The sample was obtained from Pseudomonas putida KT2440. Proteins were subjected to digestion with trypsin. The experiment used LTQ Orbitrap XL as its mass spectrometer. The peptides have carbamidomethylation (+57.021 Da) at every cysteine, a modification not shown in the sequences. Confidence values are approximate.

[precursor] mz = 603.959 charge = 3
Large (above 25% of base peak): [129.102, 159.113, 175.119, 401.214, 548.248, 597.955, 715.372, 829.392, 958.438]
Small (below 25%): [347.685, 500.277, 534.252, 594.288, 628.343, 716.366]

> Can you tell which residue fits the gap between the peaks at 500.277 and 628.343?
Observed 128.066, residue mass 128.059, matched to glutamine (Q).

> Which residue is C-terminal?
Arginine, R.

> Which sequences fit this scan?
VNRTWGDEHSQVPER
Posterior probability: 99%

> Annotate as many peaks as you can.
175.119 -> y1 | 401.214 -> y3 | 500.277 -> y4 | 548.248 -> b9++ | 597.955 -> precursor-H2O+++ | 628.343 -> y5 | 715.372 -> y6 | 829.392 -> b7 | 958.438 -> b8

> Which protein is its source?
GSH-dependent disulfide bond oxidoreductase (yghU, Q88IR6), residues 258 to 272.